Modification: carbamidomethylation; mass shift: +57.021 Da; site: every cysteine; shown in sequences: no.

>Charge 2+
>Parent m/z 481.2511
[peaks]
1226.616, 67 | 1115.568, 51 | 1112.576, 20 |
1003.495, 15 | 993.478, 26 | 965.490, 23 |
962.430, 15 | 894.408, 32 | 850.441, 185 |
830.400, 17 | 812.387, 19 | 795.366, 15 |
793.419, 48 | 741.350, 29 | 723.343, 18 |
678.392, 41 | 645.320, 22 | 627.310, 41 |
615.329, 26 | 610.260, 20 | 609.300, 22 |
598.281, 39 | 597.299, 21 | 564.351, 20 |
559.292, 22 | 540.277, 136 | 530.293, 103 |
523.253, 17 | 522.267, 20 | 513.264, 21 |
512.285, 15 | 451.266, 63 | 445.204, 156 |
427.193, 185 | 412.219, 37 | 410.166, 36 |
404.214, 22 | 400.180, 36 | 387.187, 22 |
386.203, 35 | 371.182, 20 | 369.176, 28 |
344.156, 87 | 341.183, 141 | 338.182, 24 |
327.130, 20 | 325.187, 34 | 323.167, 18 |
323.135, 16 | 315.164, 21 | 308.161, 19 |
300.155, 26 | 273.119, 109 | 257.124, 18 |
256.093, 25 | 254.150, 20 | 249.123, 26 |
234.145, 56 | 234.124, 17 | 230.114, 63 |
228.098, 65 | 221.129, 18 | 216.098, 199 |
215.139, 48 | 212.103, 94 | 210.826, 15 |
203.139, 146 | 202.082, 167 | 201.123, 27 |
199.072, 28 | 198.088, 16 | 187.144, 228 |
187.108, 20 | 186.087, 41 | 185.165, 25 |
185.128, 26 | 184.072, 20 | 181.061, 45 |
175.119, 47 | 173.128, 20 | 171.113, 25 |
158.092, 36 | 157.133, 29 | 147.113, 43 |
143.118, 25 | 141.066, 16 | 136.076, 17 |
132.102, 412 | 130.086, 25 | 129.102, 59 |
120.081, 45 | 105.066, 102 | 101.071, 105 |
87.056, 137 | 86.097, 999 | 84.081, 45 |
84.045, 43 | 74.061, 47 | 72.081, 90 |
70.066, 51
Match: SQQTISNAL
Conf.: 99%
Monoisotopic mass: 960.4876 Da
Matched intensity: 62%
Backbone bonds with an ion: 7 of 8
Organism: Candidatus Nitrosocaldus
Residues whose order the peaks leave open: S1-Q2
Assignments:
132.102: y1
203.139: y2
404.214: y4
216.098: b2
344.156: b3
445.204: b4
645.320: b6
830.400: b8
185.128: y2-18
300.155: y3-17
386.203: y4-18
387.187: y4-17
198.088: b2-18
199.072: b2-17
327.130: b3-17
427.193: b4-18
540.277: b5-18
627.310: b6-18
741.350: b7-18
812.387: b8-18
158.092: internal NA-28
173.128: internal IS-28
184.072: internal SN-18
186.087: internal NA
187.144: internal TI-28
201.123: internal IS
202.082: internal SN
212.103: internal QT-18
215.139: internal TI
230.114: internal QT
257.124: internal QQ
273.119: internal SNA
315.164: internal ISN
74.061: imm T
84.045: imm Q-17
86.097: imm L/I
87.056: imm N
101.071: imm Q

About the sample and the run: Source organism: Candidatus Nitrosocaldus cavascurensis. Membranes isolated by ultracentrifugation, solubilized with DDM, separated on 3-12% blue-native PAGE; bands excised, reduced, alkylated, trypsin digested, StageTip desalted; nanoLC (UltiMate 3000) Q Exactive HF-X, HCD, label-free. Digested with trypsin. Note that fragments of known charge are reported as if singly charged.